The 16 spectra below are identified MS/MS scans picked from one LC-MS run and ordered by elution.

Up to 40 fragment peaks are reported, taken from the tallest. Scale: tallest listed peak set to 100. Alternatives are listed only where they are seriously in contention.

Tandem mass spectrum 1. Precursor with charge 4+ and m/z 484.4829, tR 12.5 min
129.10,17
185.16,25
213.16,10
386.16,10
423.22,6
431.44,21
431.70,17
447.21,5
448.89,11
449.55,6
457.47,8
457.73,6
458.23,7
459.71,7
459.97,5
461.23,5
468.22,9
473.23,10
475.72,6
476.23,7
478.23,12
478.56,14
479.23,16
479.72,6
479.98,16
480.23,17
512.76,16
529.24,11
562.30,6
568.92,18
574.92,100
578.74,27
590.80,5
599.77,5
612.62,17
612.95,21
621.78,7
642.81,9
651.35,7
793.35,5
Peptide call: VIHTAEKPYKC(cam)EDC(cam)GK - good
Assignments: 129.10 [y1-H2O], 185.16 [a2], 213.16 [b2], 386.16 [y9+++], 431.44 [y14++++], 431.70 [y14++++ 13C], 459.71 [y15++++], 459.97 [y15++++ 13C], 479.98 [parent-H2O++++], 480.23 [parent-NH3++++], 529.24 [y13+++], 574.92 [y14+++], 578.74 [y9++], 612.62 [y15+++], 612.95 [y15+++ 13C], 651.35 [b6], 793.35 [y13++]

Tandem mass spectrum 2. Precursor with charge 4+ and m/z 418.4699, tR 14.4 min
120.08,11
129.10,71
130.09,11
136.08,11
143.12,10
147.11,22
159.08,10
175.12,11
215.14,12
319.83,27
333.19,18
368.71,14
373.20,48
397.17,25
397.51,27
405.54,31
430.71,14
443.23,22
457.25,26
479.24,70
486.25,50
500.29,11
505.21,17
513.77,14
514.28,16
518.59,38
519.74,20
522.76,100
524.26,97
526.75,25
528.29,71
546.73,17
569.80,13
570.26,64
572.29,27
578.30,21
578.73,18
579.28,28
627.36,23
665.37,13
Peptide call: RTAAGAVSPDSRPETR - good
Assignments: 175.12 [y1], 319.83 [y8+++], 373.20 [y6++], 405.54 [y11+++], 430.71 [y7++], 457.25 [b5], 479.24 [y8++], 500.29 [a6], 522.76 [y9++], 528.29 [b6], 572.29 [y10++], 627.36 [b7]

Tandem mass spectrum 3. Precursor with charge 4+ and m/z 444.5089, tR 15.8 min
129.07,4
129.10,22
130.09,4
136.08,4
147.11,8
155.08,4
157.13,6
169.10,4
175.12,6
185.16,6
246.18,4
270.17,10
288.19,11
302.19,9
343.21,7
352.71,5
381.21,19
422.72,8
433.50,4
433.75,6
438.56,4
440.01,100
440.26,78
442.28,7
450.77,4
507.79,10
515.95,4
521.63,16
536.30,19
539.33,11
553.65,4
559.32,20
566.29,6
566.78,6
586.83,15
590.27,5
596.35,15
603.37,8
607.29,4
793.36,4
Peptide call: VLRPHTGNAVTAQRVR - good
Assignments: 175.12 [y1], 185.16 [a2], 302.19 [b5++], 352.71 [b6++], 440.01 [parent-H2O++++], 440.26 [parent-NH3++++], 450.77 [y8++], 507.79 [y9++], 521.63 [y14+++], 536.30 [y10++], 559.32 [y15+++], 586.83 [y11++], 603.37 [b5]

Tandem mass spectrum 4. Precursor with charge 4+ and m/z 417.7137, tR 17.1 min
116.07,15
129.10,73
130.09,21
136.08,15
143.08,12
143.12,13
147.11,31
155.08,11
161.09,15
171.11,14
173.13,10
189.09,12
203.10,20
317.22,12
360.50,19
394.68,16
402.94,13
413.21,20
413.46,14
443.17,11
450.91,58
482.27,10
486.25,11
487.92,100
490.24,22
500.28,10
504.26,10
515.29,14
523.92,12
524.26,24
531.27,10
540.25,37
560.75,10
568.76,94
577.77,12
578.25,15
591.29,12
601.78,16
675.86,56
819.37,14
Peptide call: STEPSHSRDASPVGIK - good
Assignments: 129.10 [y1-H2O], 130.09 [y1-NH3], 147.11 [y1], 161.09 [a2], 189.09 [b2], 317.22 [y3], 413.21 [parent-H2O++++], 413.46 [parent-H2O++++ 13C], 450.91 [y13+++], 515.29 [y10++], 578.25 [b11++], 675.86 [y13++]

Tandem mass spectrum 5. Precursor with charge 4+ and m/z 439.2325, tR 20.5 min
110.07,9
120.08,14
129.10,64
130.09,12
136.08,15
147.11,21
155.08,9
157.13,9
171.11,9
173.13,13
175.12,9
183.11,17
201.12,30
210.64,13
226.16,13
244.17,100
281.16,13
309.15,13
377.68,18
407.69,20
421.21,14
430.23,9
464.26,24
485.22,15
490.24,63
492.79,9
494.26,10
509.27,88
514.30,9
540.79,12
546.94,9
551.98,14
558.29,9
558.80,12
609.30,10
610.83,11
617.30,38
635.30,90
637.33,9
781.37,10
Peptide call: EVPRPPVPQHPSGNSR - good
Assignments: 110.07 [imm H], 175.12 [y1], 201.12 [a2], 281.16 [b5-H2O++], 309.15 [y6++], 377.68 [y7++], 464.26 [b4-H2O], 490.24 [y9++], 509.27 [y14+++], 617.30 [y6]

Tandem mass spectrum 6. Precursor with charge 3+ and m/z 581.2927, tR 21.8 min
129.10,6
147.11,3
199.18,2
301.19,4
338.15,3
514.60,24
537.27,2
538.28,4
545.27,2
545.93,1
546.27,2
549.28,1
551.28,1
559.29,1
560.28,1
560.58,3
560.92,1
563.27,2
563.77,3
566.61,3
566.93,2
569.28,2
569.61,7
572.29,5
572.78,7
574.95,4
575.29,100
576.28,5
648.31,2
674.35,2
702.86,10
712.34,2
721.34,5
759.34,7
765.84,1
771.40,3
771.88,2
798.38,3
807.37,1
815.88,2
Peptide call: EAHGENSGRLYLNPGK - good
Assignments: 129.10 [y1-H2O], 147.11 [y1], 301.19 [y3], 338.15 [b3], 514.60 [y14+++], 538.28 [y15+++], 575.29 [parent-H2O+++], 674.35 [y12++], 702.86 [y13++], 712.34 [b13-H2O++], 721.34 [b13++], 771.40 [y14++], 798.38 [b15++]

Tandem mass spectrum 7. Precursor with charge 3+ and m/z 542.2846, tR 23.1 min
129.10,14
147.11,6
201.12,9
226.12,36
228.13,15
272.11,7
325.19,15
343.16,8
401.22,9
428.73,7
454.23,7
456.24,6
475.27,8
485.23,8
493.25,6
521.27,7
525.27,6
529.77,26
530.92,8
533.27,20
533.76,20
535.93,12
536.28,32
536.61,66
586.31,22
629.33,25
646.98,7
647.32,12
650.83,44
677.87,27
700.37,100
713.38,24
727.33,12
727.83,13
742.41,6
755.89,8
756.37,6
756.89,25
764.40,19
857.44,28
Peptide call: PQVEIGAETGARSGPR - good
Assignments: 226.12 [b2], 228.13 [internal QV], 325.19 [b3], 401.22 [y8++], 454.23 [b4], 529.77 [y11++], 536.28 [parent-H2O+++], 536.61 [parent-NH3+++], 586.31 [y12++], 650.83 [y13++], 700.37 [y14++], 755.89 [y15-NH3++], 764.40 [y15++]

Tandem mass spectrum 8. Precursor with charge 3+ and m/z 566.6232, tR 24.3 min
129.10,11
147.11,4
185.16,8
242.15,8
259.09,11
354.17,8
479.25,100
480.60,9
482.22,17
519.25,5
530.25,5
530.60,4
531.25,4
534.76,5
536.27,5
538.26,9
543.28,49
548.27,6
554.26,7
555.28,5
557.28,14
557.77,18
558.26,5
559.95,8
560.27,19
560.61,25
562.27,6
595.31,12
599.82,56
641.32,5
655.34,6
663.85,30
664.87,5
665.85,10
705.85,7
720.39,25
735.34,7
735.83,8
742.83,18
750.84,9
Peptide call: EELQLQPGRGAAASDR - good
Assignments: 242.15 [internal LQ], 259.09 [b2], 354.17 [b3-H2O], 479.25 [y10++], 480.60 [y14+++], 482.22 [b4-H2O], 519.25 [y5], 534.76 [y11-NH3++], 543.28 [y11++], 595.31 [b5-H2O], 599.82 [y12++], 655.34 [y13-NH3++], 663.85 [y13++], 720.39 [y14++]

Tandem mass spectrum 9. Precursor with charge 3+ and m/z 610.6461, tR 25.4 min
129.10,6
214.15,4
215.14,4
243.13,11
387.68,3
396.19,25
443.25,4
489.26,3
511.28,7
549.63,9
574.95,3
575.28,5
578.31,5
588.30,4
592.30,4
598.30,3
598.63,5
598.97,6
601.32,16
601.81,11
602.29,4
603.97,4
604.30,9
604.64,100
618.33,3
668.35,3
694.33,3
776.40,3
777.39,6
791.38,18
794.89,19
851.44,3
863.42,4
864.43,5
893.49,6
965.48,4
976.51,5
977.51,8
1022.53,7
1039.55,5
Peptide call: QLGLRPSSAEPNYNQR - good
Assignments: 214.15 [a2], 387.68 [y6-NH3++], 396.19 [y6++], 511.28 [b10-H2O++], 604.64 [parent-H2O+++], 694.33 [y5], 791.38 [y6], 794.89 [y14++], 851.44 [y15++], 893.49 [b9-NH3], 1022.53 [b10-NH3], 1039.55 [b10]

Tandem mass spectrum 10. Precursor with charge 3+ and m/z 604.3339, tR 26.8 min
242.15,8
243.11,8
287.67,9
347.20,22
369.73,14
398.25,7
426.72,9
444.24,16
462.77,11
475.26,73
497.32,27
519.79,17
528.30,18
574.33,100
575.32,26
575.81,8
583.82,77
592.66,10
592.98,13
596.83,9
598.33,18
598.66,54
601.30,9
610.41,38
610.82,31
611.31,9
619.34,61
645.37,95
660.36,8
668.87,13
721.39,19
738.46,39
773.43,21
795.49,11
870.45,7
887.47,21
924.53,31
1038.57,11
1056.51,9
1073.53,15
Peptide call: VRLQIQGENQAVQTAR - firm
Assignments: 242.15 [internal LQ], 243.11 [internal NQ], 287.67 [y5++], 347.20 [y3], 369.73 [b6++], 398.25 [b7++], 444.24 [y8++], 462.77 [b8++], 475.26 [y4], 497.32 [b4], 519.79 [b9++], 574.33 [y5], 583.82 [b10++], 598.33 [parent-H2O+++], 598.66 [parent-NH3+++], 601.30 [y11++], 610.41 [b5], 610.82 [b11-NH3++], 619.34 [b11++], 645.37 [y6], 660.36 [b12-NH3++], 668.87 [b12++], 738.46 [b6], 773.43 [y7], 795.49 [b7], 870.45 [y8-NH3], 887.47 [y8], 924.53 [b8], 1038.57 [b9], 1056.51 [y10-NH3], 1073.53 [y10]

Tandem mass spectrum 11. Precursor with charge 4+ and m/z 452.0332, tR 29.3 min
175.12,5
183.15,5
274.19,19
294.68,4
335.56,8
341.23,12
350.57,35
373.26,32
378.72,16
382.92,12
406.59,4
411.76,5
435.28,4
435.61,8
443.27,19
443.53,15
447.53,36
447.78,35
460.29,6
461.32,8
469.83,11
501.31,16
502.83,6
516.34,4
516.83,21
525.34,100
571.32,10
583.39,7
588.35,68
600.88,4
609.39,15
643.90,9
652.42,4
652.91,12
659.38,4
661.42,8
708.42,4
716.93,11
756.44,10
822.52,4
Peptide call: LLRSIKPIQPASQVVR - firm
Assignments: 175.12 [y1], 274.19 [y2], 294.68 [y5++], 350.57 [b9+++], 373.26 [y3], 378.72 [y7++], 382.92 [b10+++], 406.59 [b11+++], 435.61 [b12+++], 447.53 [parent-H2O++++], 447.78 [parent-NH3++++], 461.32 [b8++], 501.31 [y4], 516.34 [b9-H2O++], 516.83 [b9-NH3++], 525.34 [b9++], 571.32 [y5-NH3], 583.39 [b5], 588.35 [y5], 600.88 [b11-NH3++], 609.39 [b11++], 643.90 [b12-H2O++], 652.91 [b12++], 659.38 [y6], 708.42 [b13-NH3++], 716.93 [b13++], 756.44 [y7]

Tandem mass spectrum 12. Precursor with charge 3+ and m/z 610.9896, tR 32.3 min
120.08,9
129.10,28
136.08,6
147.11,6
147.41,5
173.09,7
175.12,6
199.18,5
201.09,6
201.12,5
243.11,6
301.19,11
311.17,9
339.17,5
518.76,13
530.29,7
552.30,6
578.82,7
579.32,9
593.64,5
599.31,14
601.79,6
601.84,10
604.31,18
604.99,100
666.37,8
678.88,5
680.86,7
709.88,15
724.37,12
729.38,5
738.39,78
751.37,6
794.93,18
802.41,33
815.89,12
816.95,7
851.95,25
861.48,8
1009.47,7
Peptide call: QNIGSEVEISTIEKQR - firm
Assignments: 175.12 [y1], 201.12 [internal IS], 243.11 [b2], 339.17 [b3-NH3], 530.29 [y14+++], 552.30 [y9++], 601.84 [y10++], 604.99 [parent-H2O+++], 666.37 [y11++], 709.88 [y12++], 729.38 [y13-H2O++], 738.39 [y13++], 794.93 [y14++], 851.95 [y15++], 861.48 [y7]

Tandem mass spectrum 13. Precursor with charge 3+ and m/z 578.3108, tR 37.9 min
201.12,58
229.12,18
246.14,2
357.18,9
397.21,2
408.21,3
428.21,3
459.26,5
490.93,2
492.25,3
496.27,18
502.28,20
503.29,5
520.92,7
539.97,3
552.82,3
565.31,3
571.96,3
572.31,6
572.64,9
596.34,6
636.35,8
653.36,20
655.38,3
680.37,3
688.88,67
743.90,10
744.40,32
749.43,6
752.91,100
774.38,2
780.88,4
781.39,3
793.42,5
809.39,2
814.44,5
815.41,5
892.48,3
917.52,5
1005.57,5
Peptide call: DIQANSVLVSWKASSK - firm
Assignments: 201.12 [a2], 229.12 [b2], 357.18 [b3], 397.21 [y7++], 428.21 [b4], 502.28 [y14+++], 503.29 [y9++], 539.97 [y15+++], 552.82 [y10++], 572.31 [parent-H2O+++], 572.64 [parent-NH3+++], 596.34 [y11++], 653.36 [y12++], 680.37 [y13-NH3++], 688.88 [y13++], 743.90 [y14-H2O++], 744.40 [y14-NH3++], 752.91 [y14++], 793.42 [y7], 892.48 [y8], 1005.57 [y9]

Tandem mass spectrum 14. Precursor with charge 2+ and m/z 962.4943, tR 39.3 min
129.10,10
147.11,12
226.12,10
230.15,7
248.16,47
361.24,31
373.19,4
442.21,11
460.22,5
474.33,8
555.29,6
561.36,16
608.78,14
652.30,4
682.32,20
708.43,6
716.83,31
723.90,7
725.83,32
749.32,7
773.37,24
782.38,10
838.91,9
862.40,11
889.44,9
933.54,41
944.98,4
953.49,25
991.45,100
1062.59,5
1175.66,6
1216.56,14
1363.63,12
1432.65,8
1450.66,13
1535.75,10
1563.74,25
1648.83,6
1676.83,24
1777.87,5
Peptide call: GYQERDLEPQFSIITK - firm
Assignments: 129.10 [y1-H2O], 147.11 [y1], 226.12 [internal PQ], 230.15 [y2-H2O], 248.16 [y2], 361.24 [y3], 373.19 [internal PQF], 460.22 [internal PQFS], 474.33 [y4], 561.36 [y5], 608.78 [b10++], 682.32 [b11++], 708.43 [y6], 716.83 [b12-H2O++], 723.90 [y12++], 725.83 [b12++], 749.32 [b6], 773.37 [b13-H2O++], 782.38 [b13++], 838.91 [b14++], 862.40 [b7], 889.44 [b15++], 933.54 [y8], 953.49 [parent-H2O++], 991.45 [b8], 1062.59 [y9], 1175.66 [y10], 1216.56 [b10], 1363.63 [b11], 1432.65 [b12-H2O], 1450.66 [b12], 1535.75 [a13], 1563.74 [b13], 1648.83 [a14], 1676.83 [b14], 1777.87 [b15]

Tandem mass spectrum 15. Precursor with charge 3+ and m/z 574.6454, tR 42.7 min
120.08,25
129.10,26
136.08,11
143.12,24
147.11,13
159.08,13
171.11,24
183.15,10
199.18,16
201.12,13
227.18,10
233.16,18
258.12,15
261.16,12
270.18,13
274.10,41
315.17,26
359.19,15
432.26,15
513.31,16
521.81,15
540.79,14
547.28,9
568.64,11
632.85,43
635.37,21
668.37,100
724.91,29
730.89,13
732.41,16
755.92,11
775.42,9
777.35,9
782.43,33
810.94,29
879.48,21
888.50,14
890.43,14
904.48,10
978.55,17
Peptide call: TGDIALAYRLTDLGSR - firm
Assignments: 136.08 [imm Y], 143.12 [internal LG-CO], 159.08 [b2], 171.11 [internal LG], 274.10 [b3], 432.26 [y4], 540.79 [y9++], 547.28 [y5], 568.64 [parent-H2O+++], 632.85 [y11++], 668.37 [y12++], 724.91 [y13++], 730.89 [b14++], 782.43 [y14++], 810.94 [y15++]

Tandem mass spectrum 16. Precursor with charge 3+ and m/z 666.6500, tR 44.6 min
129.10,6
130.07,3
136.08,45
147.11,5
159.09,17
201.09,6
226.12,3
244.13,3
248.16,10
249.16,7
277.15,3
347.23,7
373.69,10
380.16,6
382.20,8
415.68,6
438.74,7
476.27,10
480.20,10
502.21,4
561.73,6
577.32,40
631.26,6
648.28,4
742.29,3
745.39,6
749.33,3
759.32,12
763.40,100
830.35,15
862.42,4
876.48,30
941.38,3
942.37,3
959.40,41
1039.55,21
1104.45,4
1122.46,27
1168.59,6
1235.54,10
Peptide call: DKEEEQAEYLWTEVTK - firm
Assignments: 129.10 [y1-H2O], 136.08 [imm Y], 147.11 [y1], 159.09 [imm W], 201.09 [internal AE], 226.12 [b2-H2O], 244.13 [b2], 248.16 [y2], 249.16 [internal YL-CO], 277.15 [internal YL], 347.23 [y3], 373.69 [y6-NH3++], 380.16 [b6++], 382.20 [y6++], 415.68 [b7++], 438.74 [y7++], 476.27 [y4], 480.20 [b8++], 502.21 [b4], 561.73 [b9++], 577.32 [y5], 631.26 [b5], 742.29 [b6-NH3], 745.39 [y6-H2O], 759.32 [b6], 763.40 [y6], 830.35 [b7], 876.48 [y7], 941.38 [b8-H2O], 942.37 [b8-NH3], 959.40 [b8], 1039.55 [y8], 1104.45 [b9-H2O], 1122.46 [b9], 1168.59 [y9], 1235.54 [b10]

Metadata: The sample: run type: standard. Fragment ions were generated by HCD. Sample: chemically synthesised peptides.